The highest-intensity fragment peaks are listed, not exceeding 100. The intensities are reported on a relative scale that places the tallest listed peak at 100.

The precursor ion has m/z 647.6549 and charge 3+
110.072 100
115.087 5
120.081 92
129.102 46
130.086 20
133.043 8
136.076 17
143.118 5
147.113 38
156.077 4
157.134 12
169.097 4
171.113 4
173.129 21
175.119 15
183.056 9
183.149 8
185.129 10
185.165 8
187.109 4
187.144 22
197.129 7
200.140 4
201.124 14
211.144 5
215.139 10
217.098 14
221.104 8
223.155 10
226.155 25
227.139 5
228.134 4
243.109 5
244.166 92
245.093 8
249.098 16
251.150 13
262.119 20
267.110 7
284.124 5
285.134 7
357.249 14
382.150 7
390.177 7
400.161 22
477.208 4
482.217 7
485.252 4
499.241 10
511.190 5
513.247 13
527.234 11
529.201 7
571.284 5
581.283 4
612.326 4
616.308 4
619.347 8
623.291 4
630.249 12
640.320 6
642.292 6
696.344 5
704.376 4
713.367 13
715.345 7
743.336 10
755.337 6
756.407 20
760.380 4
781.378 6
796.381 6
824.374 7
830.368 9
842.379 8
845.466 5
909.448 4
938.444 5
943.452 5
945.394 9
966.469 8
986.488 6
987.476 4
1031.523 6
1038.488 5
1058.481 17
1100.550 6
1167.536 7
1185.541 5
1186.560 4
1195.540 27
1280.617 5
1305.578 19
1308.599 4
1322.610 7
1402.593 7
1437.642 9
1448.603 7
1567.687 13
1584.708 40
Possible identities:
* FNQHLDSLTEHFDIPK: secure
Modifications: none
Mass error: +0.0 ppm
Precursor neutral mass: 1939.943 Da
Order not shown by the fragments: F1-N2, D6-S7, T9-E10, F12-D13
Annotation: 110.072 is imm. H, 120.081 is imm. F, 129.102 is y1-H2O, 130.086 is y1-NH3, 147.113 is y1, 173.129 is int(SL-CO), 183.149 is int(IP-CO), 187.144 is int(LT-CO), 197.129 is int(LT-H2O), 201.124 is int(SL), 211.144 is int(IP), 215.139 is int(LT), 223.155 is int(HL-CO), 226.155 is y2-H2O, 227.139 is y2-NH3, 243.109 is int(NQ), 244.166 is y2, 245.093 is b2-NH3, 249.098 is int(EH-H2O), 251.150 is int(HL), 262.119 is b2, 267.110 is int(EH), 285.134 is int(HF), 357.249 is y3, 390.177 is b3, 400.161 is int(HFD), 499.241 is a4, 513.247 is int(HFDI), 527.234 is b4, 529.201 is int(EHFD), 612.326 is a5, 619.347 is y5, 623.291 is b5-NH3, 640.320 is b5, 756.407 is y6, 824.374 is b7-H2O, 842.379 is b7, 938.444 is b8-NH3, 986.488 is y8, 1167.536 is b10-H2O, 1305.578 is b11-NH3, 1322.610 is b11, 1567.687 is b13-NH3, 1584.708 is b13

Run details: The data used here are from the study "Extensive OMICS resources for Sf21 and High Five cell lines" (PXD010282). Organisms in this study: Spodoptera frugiperda and Trichoplusia ni. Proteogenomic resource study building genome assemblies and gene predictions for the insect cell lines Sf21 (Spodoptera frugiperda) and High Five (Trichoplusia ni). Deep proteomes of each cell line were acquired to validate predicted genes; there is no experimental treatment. Protease used: trypsin. The peak lists were processed by MaxQuant, which moves fragments of known charge to their 1+ m/z.